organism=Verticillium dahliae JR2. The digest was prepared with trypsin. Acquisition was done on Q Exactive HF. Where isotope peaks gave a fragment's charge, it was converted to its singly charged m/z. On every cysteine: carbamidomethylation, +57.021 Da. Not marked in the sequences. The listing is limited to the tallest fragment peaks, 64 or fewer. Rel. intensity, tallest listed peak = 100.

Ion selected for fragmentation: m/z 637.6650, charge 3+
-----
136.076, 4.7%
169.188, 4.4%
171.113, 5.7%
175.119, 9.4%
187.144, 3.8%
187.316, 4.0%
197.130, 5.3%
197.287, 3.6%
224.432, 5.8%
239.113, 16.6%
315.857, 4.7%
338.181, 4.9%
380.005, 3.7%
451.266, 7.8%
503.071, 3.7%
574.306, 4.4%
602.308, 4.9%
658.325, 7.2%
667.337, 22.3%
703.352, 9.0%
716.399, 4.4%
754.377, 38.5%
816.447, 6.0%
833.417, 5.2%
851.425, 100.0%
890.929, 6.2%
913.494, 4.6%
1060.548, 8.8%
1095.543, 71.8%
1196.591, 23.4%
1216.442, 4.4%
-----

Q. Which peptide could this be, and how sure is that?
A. IGFFLHTPFPSSEIYR
Confidence in the match: 0.99

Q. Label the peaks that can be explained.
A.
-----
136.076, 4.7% imm Y
169.188, 4.4% unknown
171.113, 5.7% b2
175.119, 9.4% y1
187.144, 3.8% unknown
187.316, 4.0% unknown
197.130, 5.3% unknown
197.287, 3.6% unknown
224.432, 5.8% unknown
239.113, 16.6% internal-HT
315.857, 4.7% unknown
338.181, 4.9% y2
380.005, 3.7% unknown
451.266, 7.8% y3
503.071, 3.7% unknown
574.306, 4.4% unknown
602.308, 4.9% unknown
658.325, 7.2% y11-H2O++
667.337, 22.3% y5
703.352, 9.0% unknown
716.399, 4.4% unknown
754.377, 38.5% y6
816.447, 6.0% b7
833.417, 5.2% y7-H2O
851.425, 100.0% y7
890.929, 6.2% y15-NH3++
913.494, 4.6% b8
1060.548, 8.8% b9
1095.543, 71.8% y9
1196.591, 23.4% y10
1216.442, 4.4% unknown
-----

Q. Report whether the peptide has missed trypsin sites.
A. Missed sites: 0.

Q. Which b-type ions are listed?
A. b2, b7, b8 and b9.